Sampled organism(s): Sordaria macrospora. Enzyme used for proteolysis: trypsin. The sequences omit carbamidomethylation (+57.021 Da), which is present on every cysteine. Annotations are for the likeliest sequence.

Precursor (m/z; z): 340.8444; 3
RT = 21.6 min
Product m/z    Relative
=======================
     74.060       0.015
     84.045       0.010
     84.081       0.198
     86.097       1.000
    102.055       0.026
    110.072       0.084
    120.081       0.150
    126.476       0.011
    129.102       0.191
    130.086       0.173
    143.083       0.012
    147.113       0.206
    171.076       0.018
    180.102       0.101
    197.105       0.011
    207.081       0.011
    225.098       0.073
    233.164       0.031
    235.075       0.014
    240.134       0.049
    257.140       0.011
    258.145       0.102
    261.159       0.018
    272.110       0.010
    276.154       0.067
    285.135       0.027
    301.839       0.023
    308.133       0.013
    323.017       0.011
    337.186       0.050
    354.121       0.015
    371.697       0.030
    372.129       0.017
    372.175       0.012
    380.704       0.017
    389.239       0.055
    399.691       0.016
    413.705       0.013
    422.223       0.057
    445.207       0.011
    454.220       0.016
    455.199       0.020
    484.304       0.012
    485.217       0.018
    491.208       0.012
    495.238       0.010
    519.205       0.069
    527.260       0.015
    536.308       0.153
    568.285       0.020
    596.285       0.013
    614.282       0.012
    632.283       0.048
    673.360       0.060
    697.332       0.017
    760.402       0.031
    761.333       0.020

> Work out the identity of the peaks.
| m/z | ion |
|---|---|
| 147.113 | y(1) |
| 74.060 | y(1)²⁺ |
| 276.154 | y(2) |
| 389.239 | y(3) |
| 536.308 | y(4) |
| 673.360 | y(5) |
| 337.186 | y(5)²⁺ |
| 760.402 | y(6) |
| 380.704 | y(6)²⁺ |
| 454.220 | y(7)²⁺ |
| 485.217 | b(4) |
| 632.283 | b(5) |
| 129.102 | y(1)-H2O |
| 130.086 | y(1)-NH3 |
| 258.145 | y(2)-H2O |
| 371.697 | y(6)-H2O²⁺ |
| 422.223 | y(7)-CH4SO²⁺ |
| 568.285 | b(5)-CH4SO |
| 614.282 | b(5)-H2O |
| 197.105 | int(SH-CO) |
| 207.081 | int(M[+15.9949]S-CO) |
| 225.098 | int(SH) |
| 233.164 | int(FL-CO) |
| 235.075 | int(M[+15.9949]S) |
| 257.140 | int(HF-CO) |
| 261.159 | int(FL) |
| 285.135 | int(HF) |
| 519.205 | int(M[+15.9949]SHF) |
| 527.260 | int(HFLE) |
| 84.045 | imm(E-H2O) |
| 84.081 | imm(K-NH3) |
| 86.097 | imm(L/I) |
| 102.055 | imm(E) |
| 110.072 | imm(H) |
| 120.081 | imm(F) |

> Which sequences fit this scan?
IM[+15.9949]SHFLEK, probability 0.99